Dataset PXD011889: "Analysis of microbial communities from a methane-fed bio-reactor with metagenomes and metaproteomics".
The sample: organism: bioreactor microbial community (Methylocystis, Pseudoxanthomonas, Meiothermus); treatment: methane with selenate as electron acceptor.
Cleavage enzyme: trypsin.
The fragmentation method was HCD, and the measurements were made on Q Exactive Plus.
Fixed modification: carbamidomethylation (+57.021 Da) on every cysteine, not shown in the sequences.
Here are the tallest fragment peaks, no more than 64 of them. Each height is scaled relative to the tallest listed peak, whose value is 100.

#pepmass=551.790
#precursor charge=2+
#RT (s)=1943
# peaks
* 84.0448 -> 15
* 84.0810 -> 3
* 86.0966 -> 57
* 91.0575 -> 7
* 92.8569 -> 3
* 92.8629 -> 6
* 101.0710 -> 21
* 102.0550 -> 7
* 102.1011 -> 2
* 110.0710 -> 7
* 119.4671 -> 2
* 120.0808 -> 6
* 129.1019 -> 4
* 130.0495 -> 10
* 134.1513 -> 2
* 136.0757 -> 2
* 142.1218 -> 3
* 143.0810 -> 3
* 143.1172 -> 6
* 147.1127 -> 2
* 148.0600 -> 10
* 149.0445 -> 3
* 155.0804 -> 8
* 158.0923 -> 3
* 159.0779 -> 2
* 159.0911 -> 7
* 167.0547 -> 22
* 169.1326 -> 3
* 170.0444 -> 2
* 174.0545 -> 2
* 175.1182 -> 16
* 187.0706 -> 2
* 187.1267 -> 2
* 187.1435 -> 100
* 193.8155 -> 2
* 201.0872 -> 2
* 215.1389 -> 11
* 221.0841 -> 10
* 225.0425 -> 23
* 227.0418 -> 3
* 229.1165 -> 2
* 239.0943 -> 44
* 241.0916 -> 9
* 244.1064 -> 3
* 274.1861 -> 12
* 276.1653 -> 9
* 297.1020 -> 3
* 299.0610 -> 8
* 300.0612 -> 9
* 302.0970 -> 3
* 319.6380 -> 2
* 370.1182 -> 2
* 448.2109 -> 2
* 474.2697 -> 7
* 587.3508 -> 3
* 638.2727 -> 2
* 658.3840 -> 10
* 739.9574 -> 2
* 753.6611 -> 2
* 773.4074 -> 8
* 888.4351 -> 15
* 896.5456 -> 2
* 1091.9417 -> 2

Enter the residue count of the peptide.
10 amino acid residues.

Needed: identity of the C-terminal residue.
R, arginine.

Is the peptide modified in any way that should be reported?
No, none to report.

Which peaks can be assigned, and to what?
175.1182,y1 +R
274.1861,y2 +V
474.2697,y4 +AE
587.3508,y5 +L
658.3840,y6 +A
773.4074,y7 +D
888.4351,y8 +D
215.1389,b2 +TL
158.0923,y1-17
187.1435,a2
187.0706,int. DA
201.0872,int. AE
229.1165,int. LD
302.0970,int. DDA
84.0448,immonium E-18
86.0966,immonium L/I
102.0550,immonium E

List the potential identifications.
TLDDALAEVR 99%

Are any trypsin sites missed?
There are none.

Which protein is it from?
Bifunctional protein PutA (putA, A0ABX6EKB6, Methylocystis rosea), residues 621 to 630.

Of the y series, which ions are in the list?
y1, y2, y4, y5, y6, y7 and y8.

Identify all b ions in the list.
b2.